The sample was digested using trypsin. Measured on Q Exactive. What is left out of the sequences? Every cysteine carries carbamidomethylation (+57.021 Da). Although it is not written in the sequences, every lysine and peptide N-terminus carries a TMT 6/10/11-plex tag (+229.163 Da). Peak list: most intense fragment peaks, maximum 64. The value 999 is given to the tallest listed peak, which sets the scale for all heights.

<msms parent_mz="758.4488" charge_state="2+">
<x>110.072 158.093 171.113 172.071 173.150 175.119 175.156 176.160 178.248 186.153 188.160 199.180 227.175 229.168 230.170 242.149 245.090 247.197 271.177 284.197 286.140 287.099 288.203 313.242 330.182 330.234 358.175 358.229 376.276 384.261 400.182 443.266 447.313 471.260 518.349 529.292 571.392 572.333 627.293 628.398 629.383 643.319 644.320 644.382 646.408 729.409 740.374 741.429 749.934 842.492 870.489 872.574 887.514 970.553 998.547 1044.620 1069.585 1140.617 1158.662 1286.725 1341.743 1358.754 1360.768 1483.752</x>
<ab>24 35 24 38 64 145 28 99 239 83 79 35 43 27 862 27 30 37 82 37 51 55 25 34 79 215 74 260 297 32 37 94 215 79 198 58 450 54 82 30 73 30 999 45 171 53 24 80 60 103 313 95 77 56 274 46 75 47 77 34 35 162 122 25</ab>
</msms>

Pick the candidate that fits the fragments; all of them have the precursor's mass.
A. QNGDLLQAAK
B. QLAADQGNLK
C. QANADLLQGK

It is A, QNGDLLQAAK. How many b and y ions does each candidate match? 14 for A, 4 for B and 4 for C.

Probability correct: 0.99
Fragment ions: int NG = 172.071, int LL-CO = 199.180, int LL = 227.175, whole tag = 230.170, int LQ = 242.149, int GDL = 286.140, int NGD = 287.099, a1 = 330.234, b1 = 358.229, y1 = 376.276, int NGDL = 400.182, y2 = 447.313, y3 = 518.349, b3 = 529.292, b4-NH3 = 627.293, y4-H2O = 628.398, y4-NH3 = 629.383, b4 = 644.320, y4 = 646.408, b5-NH3 = 740.374, parent-NH3 2+ = 749.934, a6 = 842.492, b6 = 870.489, y6 = 872.574, a7 = 970.553, b7 = 998.547, y8 = 1044.620, b8 = 1069.585, b9 = 1140.617, y9 = 1158.662